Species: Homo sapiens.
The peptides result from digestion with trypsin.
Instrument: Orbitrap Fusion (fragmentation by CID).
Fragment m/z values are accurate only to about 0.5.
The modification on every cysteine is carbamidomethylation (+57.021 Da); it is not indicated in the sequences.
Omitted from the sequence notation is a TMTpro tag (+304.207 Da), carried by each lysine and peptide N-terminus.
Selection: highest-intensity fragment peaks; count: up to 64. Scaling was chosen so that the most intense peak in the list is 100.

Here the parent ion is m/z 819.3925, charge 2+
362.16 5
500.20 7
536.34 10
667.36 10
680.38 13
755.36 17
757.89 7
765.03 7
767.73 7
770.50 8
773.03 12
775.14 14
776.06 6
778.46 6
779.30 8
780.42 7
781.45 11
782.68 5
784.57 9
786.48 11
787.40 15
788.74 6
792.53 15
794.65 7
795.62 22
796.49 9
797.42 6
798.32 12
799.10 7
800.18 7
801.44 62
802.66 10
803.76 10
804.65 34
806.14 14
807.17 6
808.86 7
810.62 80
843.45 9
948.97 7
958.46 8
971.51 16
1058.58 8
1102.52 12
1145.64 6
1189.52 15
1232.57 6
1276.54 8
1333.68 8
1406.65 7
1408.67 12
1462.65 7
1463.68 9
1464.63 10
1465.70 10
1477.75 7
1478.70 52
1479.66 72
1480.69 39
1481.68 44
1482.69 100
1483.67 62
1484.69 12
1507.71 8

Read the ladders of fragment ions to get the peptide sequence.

The 2+ precursor at m/z 819.3925 corresponds to a neutral mass of 1636.770 Da.

y ions, from the C-terminus, starting at water plus a proton (19.018):
y(n) 667.36: +648.34 = an open gap
y(n) 958.46: +291.10 = a mass that would fit C(+57.02) + M, or Q + Y
y(n) 1102.52: +144.06 = a mass that would fit G + S
y(n) 1189.52: +87.00 = S
y(n) 1276.54: +87.02 = S
MH+ exceeds the last y ion by 361.24, corresponding to G with the terminal +304.21

In the b series, reading runs from the N-terminus and begins at a proton (1.007):
b1 362.16: +361.15 = G with the terminal +304.21
b3 536.34: +174.18 = tentatively S + S
b5 680.38: +144.04 = a mass that would fit G + S
b6 843.45: +163.07 = Y
b7 971.51: +128.06 = Q
b8 1058.58: +87.07 = S
b9 1145.64: +87.06 = S
b10 1232.57: +86.93 = S
b(n) 1463.68: +231.11 = a mass that would fit A + C(+57.02)
What is left from the last b ion to MH+ less water: 156.09 = R

What the steps support is GSS[144.04]YQSSS[231.11]R; they leave the rest open.

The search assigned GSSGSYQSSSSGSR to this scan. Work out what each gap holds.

144.04 Da is GS, whose residues add up to 144.053.
231.11 Da is SGS, whose residues add up to 231.086.
The peptide's calculated mass is 1636.761 Da.

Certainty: firm
Assignments: {"precursor-H2O 2+": 810.62, "b7": 971.51, "y12": 1189.52, "b5": 680.38, "y11": 1102.52, "y7": 667.36, "b3": 536.34, "b6": 843.45, "b13": 1463.68, "y13": 1276.54, "b8": 1058.58, "y9": 958.46, "b9": 1145.64, "y8-NH3": 778.46, "b10": 1232.57, "b1": 362.16}